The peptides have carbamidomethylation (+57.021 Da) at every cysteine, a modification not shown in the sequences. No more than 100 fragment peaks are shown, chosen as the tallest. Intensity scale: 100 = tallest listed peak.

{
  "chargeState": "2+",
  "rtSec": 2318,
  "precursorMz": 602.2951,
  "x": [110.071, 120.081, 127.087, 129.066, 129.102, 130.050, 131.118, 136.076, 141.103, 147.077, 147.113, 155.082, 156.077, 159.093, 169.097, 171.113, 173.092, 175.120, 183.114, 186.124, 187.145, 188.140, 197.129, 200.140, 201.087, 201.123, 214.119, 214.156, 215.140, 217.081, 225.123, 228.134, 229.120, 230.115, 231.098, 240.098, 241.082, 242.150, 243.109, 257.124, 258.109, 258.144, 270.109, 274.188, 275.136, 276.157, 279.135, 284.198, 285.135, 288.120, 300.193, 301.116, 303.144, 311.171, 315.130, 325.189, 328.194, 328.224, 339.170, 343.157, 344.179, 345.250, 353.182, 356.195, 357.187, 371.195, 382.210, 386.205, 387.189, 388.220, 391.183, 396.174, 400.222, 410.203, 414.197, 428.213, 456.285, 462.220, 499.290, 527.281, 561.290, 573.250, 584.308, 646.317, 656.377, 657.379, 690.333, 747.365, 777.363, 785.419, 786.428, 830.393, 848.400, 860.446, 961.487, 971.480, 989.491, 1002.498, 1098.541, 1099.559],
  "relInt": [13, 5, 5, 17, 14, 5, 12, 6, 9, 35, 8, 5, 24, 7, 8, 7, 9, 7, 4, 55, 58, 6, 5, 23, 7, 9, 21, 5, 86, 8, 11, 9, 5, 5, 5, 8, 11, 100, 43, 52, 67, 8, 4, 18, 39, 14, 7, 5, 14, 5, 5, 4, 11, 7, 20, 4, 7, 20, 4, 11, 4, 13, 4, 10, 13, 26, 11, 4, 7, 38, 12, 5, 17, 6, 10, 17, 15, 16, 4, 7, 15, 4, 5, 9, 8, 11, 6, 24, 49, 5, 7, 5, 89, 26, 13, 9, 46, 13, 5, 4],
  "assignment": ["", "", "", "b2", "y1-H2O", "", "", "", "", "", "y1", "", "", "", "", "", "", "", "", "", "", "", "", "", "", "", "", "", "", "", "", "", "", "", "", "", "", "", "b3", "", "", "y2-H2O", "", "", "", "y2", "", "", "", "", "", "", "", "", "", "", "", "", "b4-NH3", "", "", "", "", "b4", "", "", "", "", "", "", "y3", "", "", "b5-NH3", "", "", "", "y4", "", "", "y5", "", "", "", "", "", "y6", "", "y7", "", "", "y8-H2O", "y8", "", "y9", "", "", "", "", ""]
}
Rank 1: GANIASEVADEK
Certainty: near certain, 99%
Close rivals: none close
Mods: none
Elemental formula: C49H82N14O21
Monoisotopic mass: 1202.5779 Da
Bond coverage: 10 of 11
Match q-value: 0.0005
Species: Danio rerio
Observed mass: 1202.576 Da
Cleavage: one end was not made by the enzyme
Order not fixed by the main ion series: G1-A2

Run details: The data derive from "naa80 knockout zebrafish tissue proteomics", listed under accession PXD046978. Sample: Danio rerio. Sample details: material: gut; genotype: wild type. The sample was digested using trypsin. Instrument: Orbitrap Exploris 480; fragmentation: HCD.